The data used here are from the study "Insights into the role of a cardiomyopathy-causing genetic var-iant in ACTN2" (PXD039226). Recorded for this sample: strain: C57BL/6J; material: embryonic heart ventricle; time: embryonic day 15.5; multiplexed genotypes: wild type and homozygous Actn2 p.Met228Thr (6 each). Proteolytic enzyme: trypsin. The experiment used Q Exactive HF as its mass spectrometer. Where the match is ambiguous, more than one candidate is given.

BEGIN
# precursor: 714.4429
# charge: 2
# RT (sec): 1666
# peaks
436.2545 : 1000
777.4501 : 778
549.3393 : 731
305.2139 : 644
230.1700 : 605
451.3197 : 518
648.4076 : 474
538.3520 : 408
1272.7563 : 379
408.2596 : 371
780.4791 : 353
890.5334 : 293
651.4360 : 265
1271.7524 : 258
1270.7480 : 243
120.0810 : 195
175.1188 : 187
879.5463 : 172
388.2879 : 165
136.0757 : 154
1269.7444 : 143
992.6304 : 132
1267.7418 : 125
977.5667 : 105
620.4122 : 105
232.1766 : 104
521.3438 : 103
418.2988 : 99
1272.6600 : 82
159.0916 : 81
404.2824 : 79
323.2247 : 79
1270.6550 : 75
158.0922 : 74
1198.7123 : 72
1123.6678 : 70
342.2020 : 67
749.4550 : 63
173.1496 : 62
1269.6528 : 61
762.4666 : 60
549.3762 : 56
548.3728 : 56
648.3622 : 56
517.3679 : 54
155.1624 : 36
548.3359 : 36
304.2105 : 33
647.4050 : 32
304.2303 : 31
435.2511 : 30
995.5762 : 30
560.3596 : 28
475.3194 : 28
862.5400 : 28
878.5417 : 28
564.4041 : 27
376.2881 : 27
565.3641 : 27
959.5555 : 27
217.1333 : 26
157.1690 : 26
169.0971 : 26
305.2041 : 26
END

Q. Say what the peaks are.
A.
ion	m/z
intact tag	305.2139
int(LVE)	342.2020
a1+	408.2596
b1+	436.2545
y1+	451.3197
a2+	521.3438
y2+	538.3520
b2+	549.3393
a3+	620.4122
b3+	648.4076
y3+	651.4360
a4+	749.4550
y4-H2O+	762.4666
b4+	777.4501
y4+	780.4791
a5+	862.5400
y5+	879.5463
b5+	890.5334
b6-H2O+	959.5555
b6+	977.5667
y6+	992.6304

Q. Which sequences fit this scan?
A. (tmtpro)-MLVELSK(tmtpro) (firm)

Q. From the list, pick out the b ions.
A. b1, b2, b3, b4, b5 and b6.